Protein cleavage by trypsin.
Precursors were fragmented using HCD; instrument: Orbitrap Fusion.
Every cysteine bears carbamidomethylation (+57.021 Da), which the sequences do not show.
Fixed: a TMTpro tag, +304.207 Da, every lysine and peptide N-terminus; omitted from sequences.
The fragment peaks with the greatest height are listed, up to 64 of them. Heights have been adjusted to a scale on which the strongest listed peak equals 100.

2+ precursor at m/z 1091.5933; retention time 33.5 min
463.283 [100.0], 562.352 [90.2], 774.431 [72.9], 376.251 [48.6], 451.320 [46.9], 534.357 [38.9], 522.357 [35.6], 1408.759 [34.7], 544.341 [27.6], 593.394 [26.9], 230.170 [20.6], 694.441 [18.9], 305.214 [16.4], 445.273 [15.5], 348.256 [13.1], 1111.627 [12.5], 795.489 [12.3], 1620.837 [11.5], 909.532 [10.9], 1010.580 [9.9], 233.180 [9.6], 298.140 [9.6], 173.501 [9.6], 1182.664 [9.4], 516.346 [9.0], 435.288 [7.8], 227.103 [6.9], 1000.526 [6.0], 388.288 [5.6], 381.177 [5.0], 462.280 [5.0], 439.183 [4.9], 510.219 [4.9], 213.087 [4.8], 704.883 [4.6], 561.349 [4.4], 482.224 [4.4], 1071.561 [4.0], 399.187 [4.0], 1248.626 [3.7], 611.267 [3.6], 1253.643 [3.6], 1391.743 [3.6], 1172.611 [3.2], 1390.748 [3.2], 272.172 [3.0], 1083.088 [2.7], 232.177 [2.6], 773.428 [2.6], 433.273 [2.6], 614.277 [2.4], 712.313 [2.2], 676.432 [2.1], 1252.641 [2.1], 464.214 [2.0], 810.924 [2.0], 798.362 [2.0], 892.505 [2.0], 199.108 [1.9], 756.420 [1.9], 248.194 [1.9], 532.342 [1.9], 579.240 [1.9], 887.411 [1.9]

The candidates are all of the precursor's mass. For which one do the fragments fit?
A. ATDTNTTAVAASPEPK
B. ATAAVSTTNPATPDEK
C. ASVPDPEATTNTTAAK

Best fit: C
Matched fragment ions of the b and y series: 2 for A, 3 for B and 20 for C.

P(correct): 99%
Peaks accounted for: 199.108 is int PE-CO, 213.087 is int PD, 227.103 is int PE, 298.140 is int PEA, 305.214 is intact tag, 348.256 is a1, 376.251 is b1, 399.187 is int SVPD, 435.288 is a2, 439.183 is int PDPE, 445.273 is b2-H2O, 451.320 is y1, 463.283 is b2, 510.219 is int PDPEA, 522.357 is y2, 534.357 is a3, 544.341 is b3-H2O, 562.352 is b3, 593.394 is y3, 611.267 is int PDPEAT, 614.277 is int PEATTN, 676.432 is y4-H2O, 694.441 is y4, 704.883 is y11++, 756.420 is b5-H2O, 774.431 is b5, 795.489 is y5, 810.924 is y13++, 892.505 is y6-NH3, 909.532 is y6, 1000.526 is b7, 1010.580 is y7, 1071.561 is b8, 1083.088 is prec-NH3++, 1111.627 is y8, 1172.611 is b9, 1182.664 is y9, 1390.748 is y11-H2O, 1391.743 is y11-NH3, 1408.759 is y11, 1620.837 is y13